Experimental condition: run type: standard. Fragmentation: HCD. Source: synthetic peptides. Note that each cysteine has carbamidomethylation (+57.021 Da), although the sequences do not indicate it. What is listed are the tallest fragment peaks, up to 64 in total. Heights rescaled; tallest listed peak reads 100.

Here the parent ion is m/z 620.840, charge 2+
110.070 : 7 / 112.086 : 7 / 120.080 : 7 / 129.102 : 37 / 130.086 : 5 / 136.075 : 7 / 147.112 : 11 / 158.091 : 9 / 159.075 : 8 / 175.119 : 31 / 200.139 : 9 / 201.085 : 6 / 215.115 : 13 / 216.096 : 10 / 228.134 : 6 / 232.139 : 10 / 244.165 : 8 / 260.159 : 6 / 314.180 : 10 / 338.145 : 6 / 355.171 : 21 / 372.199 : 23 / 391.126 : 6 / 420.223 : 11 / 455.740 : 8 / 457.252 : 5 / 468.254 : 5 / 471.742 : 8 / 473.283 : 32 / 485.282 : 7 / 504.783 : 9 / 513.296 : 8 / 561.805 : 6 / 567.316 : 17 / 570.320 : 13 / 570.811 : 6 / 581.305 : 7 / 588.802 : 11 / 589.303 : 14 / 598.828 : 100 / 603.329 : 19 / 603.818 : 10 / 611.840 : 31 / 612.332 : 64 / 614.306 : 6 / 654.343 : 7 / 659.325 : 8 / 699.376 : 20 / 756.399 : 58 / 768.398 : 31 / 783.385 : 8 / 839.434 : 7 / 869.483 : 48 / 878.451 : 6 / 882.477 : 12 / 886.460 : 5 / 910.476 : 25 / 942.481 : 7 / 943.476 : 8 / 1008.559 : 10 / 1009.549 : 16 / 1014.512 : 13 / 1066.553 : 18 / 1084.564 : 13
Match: TNRLGPEAAVGR
Probability correct: 99%
Share of listed intensity explained: 60%
Bonds covered: 10 of 11
Precursor neutral mass: 1239.665 Da
Residues the ladder does not order: P6-E7
What each peak is:
p-NH3(2+) 612.332
y(8) 756.399
y(9) 869.483
y(5) 473.283
p-H2O(2+) 611.840
y(1) 175.119
b(7) 768.398
b(9) 910.476
b(3) 372.199
b(3)-NH3 355.171
y(7) 699.376
b(11) 1066.553
b(10) 1009.549
y(11)(2+) 570.320
y(2)-NH3 215.115
a(9) 882.477
b(8)(2+) 420.223
y(10)-NH3 1008.559
y(2) 232.139
y(3)-NH3 314.180
b(2) 216.096
y(10)-NH3(2+) 504.783
y(1)-NH3 158.091
y(10)(2+) 513.296
b(9)(2+) 455.740
b(8) 839.434
b(4) 485.282
Imm-R-NH3 112.086
int(EA) 201.085
int(AVG) 228.134
y(11)-NH3(2+) 561.805
b(4)-NH3 468.254